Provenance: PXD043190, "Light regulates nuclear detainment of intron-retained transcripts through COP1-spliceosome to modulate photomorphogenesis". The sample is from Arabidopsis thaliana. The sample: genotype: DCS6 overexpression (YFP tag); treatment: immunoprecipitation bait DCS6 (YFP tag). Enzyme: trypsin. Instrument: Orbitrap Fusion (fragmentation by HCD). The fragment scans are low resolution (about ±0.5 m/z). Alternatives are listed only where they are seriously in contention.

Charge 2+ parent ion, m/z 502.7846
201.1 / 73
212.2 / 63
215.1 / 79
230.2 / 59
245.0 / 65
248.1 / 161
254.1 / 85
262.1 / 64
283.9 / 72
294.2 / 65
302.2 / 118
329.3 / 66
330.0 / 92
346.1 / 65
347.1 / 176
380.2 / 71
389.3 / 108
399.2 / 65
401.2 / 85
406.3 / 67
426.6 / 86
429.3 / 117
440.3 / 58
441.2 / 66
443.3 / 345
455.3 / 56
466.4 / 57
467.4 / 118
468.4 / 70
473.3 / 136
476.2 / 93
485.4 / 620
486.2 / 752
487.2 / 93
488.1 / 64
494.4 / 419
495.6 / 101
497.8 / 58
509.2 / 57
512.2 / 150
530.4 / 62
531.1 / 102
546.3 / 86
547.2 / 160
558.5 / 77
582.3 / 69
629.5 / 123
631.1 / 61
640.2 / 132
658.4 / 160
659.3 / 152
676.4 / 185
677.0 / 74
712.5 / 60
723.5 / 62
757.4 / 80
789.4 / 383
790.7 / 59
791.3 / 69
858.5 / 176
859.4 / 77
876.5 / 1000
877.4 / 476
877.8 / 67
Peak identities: y2 +TK at 248.1; y3 +V at 347.1; y4 +E at 476.2; y5 +A at 547.2; y6 +E at 676.4; y7 +L at 789.4; y8 +S at 876.5; b6 at 658.4; b7 +V at 757.4; b8 +T at 858.5; y5-NH3 at 530.4; b4-H2O at 440.3; b4-NH3 at 441.2; b5-NH3 at 512.2; b6-H2O at 640.2; y8 13C at 877.4
Leading candidate: KSLEAEVTK
Confidence: 99%
Runners-up: none in contention
Mods: none
Chemical formula: C43H77N11O16
Precursor mass error: -0.3 ppm
Bond coverage: 8 of 8
Observed mass: 1003.555 Da
Stretches of unproven order: none